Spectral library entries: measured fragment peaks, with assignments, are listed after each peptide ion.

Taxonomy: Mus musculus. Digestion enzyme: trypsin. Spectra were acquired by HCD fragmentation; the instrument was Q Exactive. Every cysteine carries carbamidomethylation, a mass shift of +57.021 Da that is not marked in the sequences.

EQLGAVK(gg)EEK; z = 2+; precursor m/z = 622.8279
86.097|61% "immonium L/I" / 102.055|16% "a1+" / 109.743|12% / 120.080|11% / 129.066|32% "GA internal" / 129.102|13% "y1-H2O+" / 147.076|18% / 147.112|20% "y1+" / 175.119|14% / 240.097|80% "b2-H2O+" /
258.107|69% "b2+" / 353.180|13% "b3-H2O+" / 481.236|15% "b5-H2O+" / 582.549|17% / 636.309|15% / 647.333|67% "y4+" / 731.312|15% / 746.396|49% "y5+" / 817.433|19% "y6+" / 874.462|100% "y7+" /
987.543|76% "y8+" / 1067.233|15%
Posterior probability: 99%